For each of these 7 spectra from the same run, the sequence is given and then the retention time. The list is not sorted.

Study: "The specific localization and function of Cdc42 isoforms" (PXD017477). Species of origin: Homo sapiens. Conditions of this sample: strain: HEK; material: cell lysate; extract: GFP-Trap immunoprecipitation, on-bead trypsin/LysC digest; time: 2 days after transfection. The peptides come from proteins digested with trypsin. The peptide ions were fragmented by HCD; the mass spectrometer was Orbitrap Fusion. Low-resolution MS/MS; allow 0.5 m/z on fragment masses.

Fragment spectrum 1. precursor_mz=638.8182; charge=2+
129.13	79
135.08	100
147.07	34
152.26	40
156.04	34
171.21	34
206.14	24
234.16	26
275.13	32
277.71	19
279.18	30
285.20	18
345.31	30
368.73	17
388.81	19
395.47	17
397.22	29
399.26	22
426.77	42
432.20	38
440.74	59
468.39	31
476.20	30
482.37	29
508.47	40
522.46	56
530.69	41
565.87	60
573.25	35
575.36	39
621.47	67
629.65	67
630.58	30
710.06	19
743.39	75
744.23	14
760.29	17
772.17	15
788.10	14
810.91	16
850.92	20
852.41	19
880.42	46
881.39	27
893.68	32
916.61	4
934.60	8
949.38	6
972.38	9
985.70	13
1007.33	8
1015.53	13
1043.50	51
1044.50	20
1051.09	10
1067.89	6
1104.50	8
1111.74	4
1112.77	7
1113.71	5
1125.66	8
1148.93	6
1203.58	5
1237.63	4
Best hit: LREQSEHYSK - secure
Annotated peaks: {"147.07": "y1", "234.16": "y2", "397.22": "y3", "1007.33": "y8", "399.26": "b3", "743.39": "b6", "880.42": "b7", "440.74": "b7++", "1043.50": "b8", "522.46": "b8++", "565.87": "b9++", "129.13": "y1-H2O", "852.41": "a7", "1015.53": "a8", "629.65": "precursor-H2O++", "744.23": "b6 isotope", "881.39": "b7 isotope", "1044.50": "b8 isotope"}
Recorded at 13.3 min

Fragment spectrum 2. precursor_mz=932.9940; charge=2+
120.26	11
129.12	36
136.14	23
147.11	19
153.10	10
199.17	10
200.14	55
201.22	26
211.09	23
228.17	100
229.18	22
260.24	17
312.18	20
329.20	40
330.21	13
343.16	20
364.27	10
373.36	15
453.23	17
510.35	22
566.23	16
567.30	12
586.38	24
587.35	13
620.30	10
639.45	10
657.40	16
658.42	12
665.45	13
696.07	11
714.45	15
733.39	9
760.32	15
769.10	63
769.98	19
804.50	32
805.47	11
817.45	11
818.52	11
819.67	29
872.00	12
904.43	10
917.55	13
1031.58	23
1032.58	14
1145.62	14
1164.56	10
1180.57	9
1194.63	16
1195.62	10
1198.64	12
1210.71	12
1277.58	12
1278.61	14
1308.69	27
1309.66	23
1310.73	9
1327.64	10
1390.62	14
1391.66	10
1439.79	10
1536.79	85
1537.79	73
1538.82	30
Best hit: NLTPMNYNIFFHLLK - secure
Annotated peaks: {"147.11": "y1", "260.24": "y2", "373.36": "y3", "510.35": "y4", "657.40": "y5", "804.50": "y6", "917.55": "y7", "1031.58": "y8", "1194.63": "y9", "1308.69": "y10", "1439.79": "y11", "1536.79": "y12", "769.10": "y12++", "819.67": "y13++", "228.17": "b2", "329.20": "b3", "129.12": "y1-H2O", "639.45": "y5-H2O", "211.09": "b2-NH3", "312.18": "b3-NH3", "817.45": "b7-NH3", "200.14": "a2", "1180.57": "a10", "1327.64": "a11", "136.14": "Y immonium", "805.47": "y6 isotope", "1032.58": "y8 isotope", "1195.62": "y9 isotope", "1309.66": "y10 isotope", "1537.79": "y12 isotope"}
Recorded at 94.3 min

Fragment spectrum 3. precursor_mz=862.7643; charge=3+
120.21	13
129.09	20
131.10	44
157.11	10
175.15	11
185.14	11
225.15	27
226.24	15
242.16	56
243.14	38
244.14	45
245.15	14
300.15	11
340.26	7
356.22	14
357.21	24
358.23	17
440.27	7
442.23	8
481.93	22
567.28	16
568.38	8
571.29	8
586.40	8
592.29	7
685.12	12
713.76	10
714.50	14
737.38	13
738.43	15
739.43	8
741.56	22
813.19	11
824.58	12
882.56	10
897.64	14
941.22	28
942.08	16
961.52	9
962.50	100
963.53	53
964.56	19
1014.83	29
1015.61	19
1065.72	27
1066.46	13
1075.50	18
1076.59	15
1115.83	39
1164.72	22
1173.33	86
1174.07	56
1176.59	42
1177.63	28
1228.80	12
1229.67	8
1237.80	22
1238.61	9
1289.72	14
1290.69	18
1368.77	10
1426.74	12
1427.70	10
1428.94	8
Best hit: LQDTTFSFGYHLTLPQANMVFR - secure
Annotated peaks: {"175.15": "y1", "737.38": "y6", "962.50": "y8", "481.93": "y8++", "1075.50": "y9", "1176.59": "y10", "1289.72": "y11", "1426.74": "y12", "713.76": "y12++", "897.64": "y15++", "941.22": "y16++", "1014.83": "y17++", "1115.83": "y19++", "1173.33": "y20++", "242.16": "b2", "357.21": "b3", "813.19": "b14++", "157.11": "y1-H2O", "225.15": "b2-NH3", "340.26": "b3-NH3", "440.27": "b4-H2O", "120.21": "F immonium", "963.53": "y8 isotope", "1076.59": "y9 isotope", "1177.63": "y10 isotope", "1427.70": "y12 isotope"}
Recorded at 95.2 min

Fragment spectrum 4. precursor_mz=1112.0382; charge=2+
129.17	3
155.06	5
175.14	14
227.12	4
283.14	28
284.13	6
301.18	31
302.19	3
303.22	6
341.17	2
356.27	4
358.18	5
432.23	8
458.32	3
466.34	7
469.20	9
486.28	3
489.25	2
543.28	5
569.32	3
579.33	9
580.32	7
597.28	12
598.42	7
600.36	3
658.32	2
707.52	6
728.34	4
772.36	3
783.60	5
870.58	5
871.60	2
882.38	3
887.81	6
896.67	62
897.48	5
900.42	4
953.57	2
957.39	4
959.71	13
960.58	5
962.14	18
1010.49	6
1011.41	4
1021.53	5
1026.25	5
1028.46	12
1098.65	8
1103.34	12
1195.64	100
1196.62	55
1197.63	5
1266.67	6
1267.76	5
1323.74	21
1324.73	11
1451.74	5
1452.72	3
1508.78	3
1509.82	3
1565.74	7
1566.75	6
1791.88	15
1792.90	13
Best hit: ATQMPEGGQGAPPMYQLYKR - secure
Annotated peaks: {"175.14": "y1", "303.22": "y2", "466.34": "y3", "579.33": "y4", "707.52": "y5", "870.58": "y6", "1098.65": "y8", "1195.64": "y9", "1266.67": "y10", "1323.74": "y11", "1451.74": "y12", "1508.78": "y13", "1565.74": "y14", "783.60": "y14++", "1791.88": "y16", "896.67": "y16++", "962.14": "y17++", "1026.25": "y18++", "301.18": "b3", "432.23": "b4", "658.32": "b6", "772.36": "b8", "900.42": "b9", "957.39": "b10", "1028.46": "b11", "155.06": "b2-H2O", "283.14": "b3-H2O", "882.38": "b9-H2O", "1010.49": "b11-H2O", "1103.34": "precursor-H2O++", "871.60": "y6 isotope", "1196.62": "y9 isotope", "1267.76": "y10 isotope", "1324.73": "y11 isotope", "1452.72": "y12 isotope", "1509.82": "y13 isotope", "1566.75": "y14 isotope", "1792.90": "y16 isotope"}
Recorded at 44.4 min

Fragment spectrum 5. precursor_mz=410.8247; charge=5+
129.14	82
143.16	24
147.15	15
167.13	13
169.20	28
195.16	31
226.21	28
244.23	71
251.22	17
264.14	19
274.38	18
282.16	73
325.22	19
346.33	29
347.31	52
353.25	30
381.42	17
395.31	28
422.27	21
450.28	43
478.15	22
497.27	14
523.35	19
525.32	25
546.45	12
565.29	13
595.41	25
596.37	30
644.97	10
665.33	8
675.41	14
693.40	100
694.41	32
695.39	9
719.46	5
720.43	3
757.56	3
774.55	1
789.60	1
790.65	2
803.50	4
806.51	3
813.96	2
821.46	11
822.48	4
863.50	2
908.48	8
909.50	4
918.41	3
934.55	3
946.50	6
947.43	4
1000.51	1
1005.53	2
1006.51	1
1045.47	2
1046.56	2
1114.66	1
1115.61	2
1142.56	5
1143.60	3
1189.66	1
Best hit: AASGHLKPVSGHSKPASGHPK - secure
Annotated peaks: {"147.15": "y1", "244.23": "y2", "381.42": "y3", "525.32": "y5", "596.37": "y6", "693.40": "y7", "347.31": "y7++", "821.46": "y8", "908.48": "y9", "523.35": "y10++", "1189.66": "y12", "595.41": "y12++", "644.97": "y13++", "757.56": "y15++", "813.96": "y16++", "143.16": "b2", "665.33": "b7", "1005.53": "b11", "1142.56": "b12", "129.14": "y1-H2O", "226.21": "y2-H2O", "675.41": "y7-H2O", "803.50": "y8-H2O", "694.41": "y7 isotope", "822.48": "y8 isotope", "909.50": "y9 isotope", "1006.51": "b11 isotope", "1143.60": "b12 isotope"}
Recorded at 12.7 min

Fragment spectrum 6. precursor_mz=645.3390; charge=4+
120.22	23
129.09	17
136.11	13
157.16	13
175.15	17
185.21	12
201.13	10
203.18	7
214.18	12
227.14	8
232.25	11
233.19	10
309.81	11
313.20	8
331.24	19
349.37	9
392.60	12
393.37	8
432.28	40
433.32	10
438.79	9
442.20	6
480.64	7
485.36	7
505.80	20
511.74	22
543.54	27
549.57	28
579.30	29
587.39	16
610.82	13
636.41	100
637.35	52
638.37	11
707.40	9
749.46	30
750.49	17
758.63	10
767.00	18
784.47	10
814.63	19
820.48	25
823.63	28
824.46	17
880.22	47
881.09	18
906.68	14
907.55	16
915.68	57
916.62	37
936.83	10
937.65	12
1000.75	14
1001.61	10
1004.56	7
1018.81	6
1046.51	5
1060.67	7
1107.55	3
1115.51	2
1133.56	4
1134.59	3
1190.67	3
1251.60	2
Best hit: TTKDNHSPEIQHGSLLALGFTVGR - secure
Annotated peaks: {"175.15": "y1", "232.25": "y2", "432.28": "y4", "579.30": "y5", "636.41": "y6", "749.46": "y7", "820.48": "y8", "1046.51": "y10", "1133.56": "y11", "1190.67": "y12", "203.18": "b2", "349.37": "b6++", "784.47": "b7", "505.80": "b9++", "1251.60": "b11", "767.00": "b14++", "511.74": "b14+++", "823.63": "b15++", "549.57": "b15+++", "880.22": "b16++", "915.68": "b17++", "610.82": "b17+++", "1000.75": "b19++", "214.18": "y2-H2O", "185.21": "b2-H2O", "814.63": "b15-H2O++", "906.68": "b17-H2O++", "331.24": "y3 or b3", "120.22": "F immonium", "433.32": "y4 isotope", "637.35": "y6 isotope", "750.49": "y7 isotope", "1134.59": "y11 isotope"}
Recorded at 50.9 min

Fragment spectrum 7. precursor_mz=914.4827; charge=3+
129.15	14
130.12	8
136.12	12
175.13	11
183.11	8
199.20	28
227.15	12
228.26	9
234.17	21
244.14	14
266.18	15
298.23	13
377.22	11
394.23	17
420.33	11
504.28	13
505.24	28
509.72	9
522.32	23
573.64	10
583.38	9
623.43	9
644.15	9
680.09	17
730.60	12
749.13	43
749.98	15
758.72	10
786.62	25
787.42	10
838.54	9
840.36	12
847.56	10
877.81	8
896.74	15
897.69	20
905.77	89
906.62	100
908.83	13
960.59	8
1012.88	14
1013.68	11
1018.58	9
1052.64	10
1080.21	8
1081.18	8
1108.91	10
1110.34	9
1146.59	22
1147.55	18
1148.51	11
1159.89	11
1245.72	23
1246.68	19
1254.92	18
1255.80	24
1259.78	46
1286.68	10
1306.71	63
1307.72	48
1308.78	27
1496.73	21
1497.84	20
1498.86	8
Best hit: ARQLNYTIGEVPISFVDRVYGESK - secure
Annotated peaks: {"234.17": "y2", "420.33": "y4", "838.54": "y7", "1052.64": "y9", "1286.68": "y11", "1496.73": "y13", "749.13": "y13++", "758.72": "y20+++", "847.56": "b7", "960.59": "b8", "1146.59": "b10", "1245.72": "b11", "623.43": "b11++", "1254.92": "b22++", "129.15": "y1-H2O", "583.38": "y5 or b5", "908.83": "precursor-H2O+++", "136.12": "Y immonium", "1147.55": "b10 isotope", "1246.68": "b11 isotope", "1497.84": "y13 isotope"}
Recorded at 75.3 min